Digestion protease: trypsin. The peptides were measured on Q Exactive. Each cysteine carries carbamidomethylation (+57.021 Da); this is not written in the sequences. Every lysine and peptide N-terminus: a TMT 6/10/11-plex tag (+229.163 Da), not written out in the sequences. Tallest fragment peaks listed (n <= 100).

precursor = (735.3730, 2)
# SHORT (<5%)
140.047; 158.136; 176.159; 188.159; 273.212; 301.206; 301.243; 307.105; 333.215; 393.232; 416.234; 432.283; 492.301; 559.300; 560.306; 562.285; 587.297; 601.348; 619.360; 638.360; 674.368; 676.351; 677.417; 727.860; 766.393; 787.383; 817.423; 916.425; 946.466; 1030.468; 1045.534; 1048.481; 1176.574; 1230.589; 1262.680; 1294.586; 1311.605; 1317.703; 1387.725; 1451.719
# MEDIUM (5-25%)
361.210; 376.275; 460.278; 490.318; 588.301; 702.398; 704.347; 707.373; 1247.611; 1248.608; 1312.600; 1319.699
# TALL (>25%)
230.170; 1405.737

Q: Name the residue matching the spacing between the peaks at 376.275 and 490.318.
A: The interval measures 114.043 and matches asparagine (N), residue mass 114.043.

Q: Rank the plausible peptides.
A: MVEDM[Oxidation]ENK [firm, 99%]

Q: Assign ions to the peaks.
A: y1 376.275, y2 490.318, y3 619.360, y4 766.393, b1 361.210, b2 460.278, b4 704.347, y3-H2O 601.348, y4-CH4SO 702.398, y5-CH4SO 817.423, y6-CH4SO 946.466, y7-CH4SO 1045.534, b5-CH4SO 787.383, b6-CH4SO 916.425, b7-CH4SO 1030.468, a1 333.215, a2 432.283, a4 676.351, intact tag 230.170

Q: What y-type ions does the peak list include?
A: y1, y2, y3 and y4.

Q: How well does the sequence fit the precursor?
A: Calculated m/z 735.3727 implies an error of +0.5 ppm.

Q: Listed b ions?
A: b1, b2 and b4.

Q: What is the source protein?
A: F-actin-capping protein subunit beta (NEMVEDRAFT_v1g181966, A7RU18), residues 216 to 223.